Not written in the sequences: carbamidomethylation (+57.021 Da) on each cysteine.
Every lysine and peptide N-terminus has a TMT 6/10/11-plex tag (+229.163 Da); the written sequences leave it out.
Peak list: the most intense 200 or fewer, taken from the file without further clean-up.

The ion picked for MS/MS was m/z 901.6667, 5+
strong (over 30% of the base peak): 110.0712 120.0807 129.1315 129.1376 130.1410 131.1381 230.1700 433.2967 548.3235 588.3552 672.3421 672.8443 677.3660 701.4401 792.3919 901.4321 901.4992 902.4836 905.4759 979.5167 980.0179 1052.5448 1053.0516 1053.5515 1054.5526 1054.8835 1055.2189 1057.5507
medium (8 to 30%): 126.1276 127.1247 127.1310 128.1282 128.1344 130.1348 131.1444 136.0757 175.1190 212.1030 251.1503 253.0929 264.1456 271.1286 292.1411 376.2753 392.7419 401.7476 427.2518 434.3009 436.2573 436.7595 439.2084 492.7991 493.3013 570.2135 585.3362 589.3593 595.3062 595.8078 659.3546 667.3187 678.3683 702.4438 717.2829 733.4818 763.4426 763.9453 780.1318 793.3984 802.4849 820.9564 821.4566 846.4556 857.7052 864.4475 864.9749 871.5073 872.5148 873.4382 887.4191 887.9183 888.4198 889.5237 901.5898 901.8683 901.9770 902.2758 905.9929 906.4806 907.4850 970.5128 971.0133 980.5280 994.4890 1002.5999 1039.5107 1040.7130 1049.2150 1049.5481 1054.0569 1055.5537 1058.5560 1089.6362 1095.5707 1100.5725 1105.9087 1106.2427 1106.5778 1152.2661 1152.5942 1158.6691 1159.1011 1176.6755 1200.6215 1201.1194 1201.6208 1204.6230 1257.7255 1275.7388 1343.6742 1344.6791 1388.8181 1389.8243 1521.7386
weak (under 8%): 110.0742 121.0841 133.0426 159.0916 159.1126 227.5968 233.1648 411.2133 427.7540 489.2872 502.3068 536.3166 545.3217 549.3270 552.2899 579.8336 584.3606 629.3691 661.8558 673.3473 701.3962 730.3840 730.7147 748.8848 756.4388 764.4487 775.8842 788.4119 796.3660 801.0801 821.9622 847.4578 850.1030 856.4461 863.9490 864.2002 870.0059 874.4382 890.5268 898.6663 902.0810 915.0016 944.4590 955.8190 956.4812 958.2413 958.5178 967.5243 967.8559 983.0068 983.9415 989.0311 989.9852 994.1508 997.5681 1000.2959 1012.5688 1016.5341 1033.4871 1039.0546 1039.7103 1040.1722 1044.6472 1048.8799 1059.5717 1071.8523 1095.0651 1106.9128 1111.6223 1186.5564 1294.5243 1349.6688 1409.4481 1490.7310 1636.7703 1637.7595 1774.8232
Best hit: GTTVITSLSSVLHDSTEFPNPEKFDPGHFLDEN(+0.98)GK
Posterior probability: 0.99
Modifications: deamidation on N33; Molecular formula: C193[13C]12H314N45[15N]3O65; Monoisotopic mass: 4503.3054 Da; Error: -1.8 ppm; Explained intensity: 64%; Bond coverage: 25 of 34; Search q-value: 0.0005; Protein's organism: Mus musculus; Order not fixed by the main ion series: G1-T3, S15-T16, P19-N20, P21-D25, P26-G27
What each peak is:
110.0712 H immonium
433.2967 y2
672.3421 y10++
792.3919 y5
1054.5526 b25+++
905.4759 y6
672.8443 y10++ isotope
1054.8835 b25+++ isotope
1052.5448 y7
1055.2189 b25+++ 2nd isotope
230.1700 cleaved tag
120.0807 F immonium
979.5167 b17++
1053.5515 y7 isotope
129.1376 reporter
131.1381 reporter
980.0179 b17++ isotope
588.3552 b4
130.1410 reporter
677.3660 y4
548.3235 y3
129.1315 reporter
701.4401 b5
130.1348 reporter
1388.8181 b12
376.2753 y1
906.4806 y6 isotope
1343.6742 y10
871.5073 b7-H2O
128.1282 reporter
846.4556 internal PEKFD
821.4566 b14++ isotope
763.4426 b13++
1105.9087 b27+++
128.1344 reporter
1055.5537 b25+++ 3rd isotope
889.5237 b7
131.1444 reporter
793.3984 y5 isotope
1201.1194 y17++ isotope
1106.2427 b27+++ isotope
820.9564 b14++
802.4849 b6
1257.7255 b11-H2O
595.3062 y8++
1106.5778 b27+++ 2nd isotope
1344.6791 y10 isotope
971.0133 b17-H2O++ isotope
1200.6215 y17++
253.0929 internal HD
127.1247 reporter
439.2084 internal PGHF
970.5128 b17-H2O++
659.3546 y4-H2O
1002.5999 b8
678.3683 y4 isotope
1039.5107 y23+++
1089.6362 b9
251.1503 internal LH
1389.8243 b12 isotope
595.8078 y8++ isotope
127.1310 reporter
1201.6208 y17++ 2nd isotope
905.9929 b16-H2O++
1095.5707 y15++ isotope
1176.6755 b10
434.3009 y2 isotope
667.3187 internal PGHFLD
980.5280 b17++ 2nd isotope
126.1276 reporter
702.4438 b5 isotope
763.9453 b13++ isotope
292.1411 internal PGH
589.3593 b4 isotope
212.1030 internal PN
1275.7388 b11
907.4850 y6 2nd isotope
872.5148 b7-H2O isotope
730.3840 y15+++
890.5268 b7 isotope
489.2872 b3
730.7147 y15+++ isotope
847.4578 internal PEKFD isotope
549.3270 y3 isotope
552.2899 internal PGHFL
673.3473 y10++ 2nd isotope
1106.9128 b27+++ 3rd isotope
121.0841 F immonium isotope
1095.0651 y15++
821.9622 b14++ 2nd isotope
764.4487 b13++ 2nd isotope
915.0016 b16++
584.3606 internal PEK

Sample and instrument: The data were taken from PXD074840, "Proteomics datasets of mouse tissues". The sample derives from Mus musculus. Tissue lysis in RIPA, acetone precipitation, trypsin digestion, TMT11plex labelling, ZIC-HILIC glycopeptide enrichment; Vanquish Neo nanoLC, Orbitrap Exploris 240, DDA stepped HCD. Sample conditions: strain: C57BL/6N; sex: male and female mixed in TMT set. Cleavage enzyme: trypsin. For these measurements the instrument was Orbitrap Exploris 240 and fragmentation was done by HCD.